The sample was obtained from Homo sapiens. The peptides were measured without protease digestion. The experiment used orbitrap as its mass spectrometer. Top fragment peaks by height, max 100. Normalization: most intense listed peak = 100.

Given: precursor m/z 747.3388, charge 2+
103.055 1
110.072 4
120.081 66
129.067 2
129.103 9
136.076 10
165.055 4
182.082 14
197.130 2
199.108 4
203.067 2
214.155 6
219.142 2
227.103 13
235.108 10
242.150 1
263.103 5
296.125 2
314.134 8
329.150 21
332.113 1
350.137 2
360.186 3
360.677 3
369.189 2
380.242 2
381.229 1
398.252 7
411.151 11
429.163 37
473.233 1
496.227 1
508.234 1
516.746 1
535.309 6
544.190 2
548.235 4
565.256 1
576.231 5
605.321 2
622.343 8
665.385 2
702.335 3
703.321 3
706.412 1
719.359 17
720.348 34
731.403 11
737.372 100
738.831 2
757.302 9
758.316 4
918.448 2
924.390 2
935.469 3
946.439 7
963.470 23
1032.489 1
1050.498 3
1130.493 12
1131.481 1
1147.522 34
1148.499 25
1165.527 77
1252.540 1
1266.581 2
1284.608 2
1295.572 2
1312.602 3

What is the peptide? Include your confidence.
QIRHSDPESDFY
Match probability: 0.99
Other possibilities: -

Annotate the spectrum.
immonium H 110.072, immonium F 120.081, immonium Y 136.076, y1 182.082, int(PE-CO) 199.108, int(SD) 203.067, a2 214.155, int(PE) 227.103, int(DF-CO) 235.108, b2 242.150, int(DF) 263.103, int(PES-H2O) 296.125, int(PES) 314.134, y2 329.150, int(ESD) 332.113, int(SDF) 350.137, b6-H2O++ 360.186, b6-NH3++ 360.677, b6++ 369.189, b3-H2O 380.242, b3-NH3 381.229, b3 398.252, int(SDPE) 429.163, b8-H2O++ 473.233, int(RHSD) 496.227, b9-H2O++ 516.746, b4 535.309, int(PESDF) 576.231, b5-NH3 605.321, b5 622.343, b6-H2O 719.359, b6-NH3 720.348, b6 737.372, p-NH3++ 738.831, y6 757.302, a8 935.469, b8-NH3 946.439, b8 963.470, b9-H2O 1032.489, b9 1050.498, b10-H2O 1147.522, b10-NH3 1148.499, b10 1165.527, a11 1284.608, b11-NH3 1295.572, b11 1312.602

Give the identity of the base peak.
What appears at m/z 737.372 is b6, namely the first 6 residues (QIRHSD), charge 1+.

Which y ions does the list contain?
y1, y2 and y6.

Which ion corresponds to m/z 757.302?
mz=757.302; ion=y6; description=the last 6 residues (PESDFY), charge 1+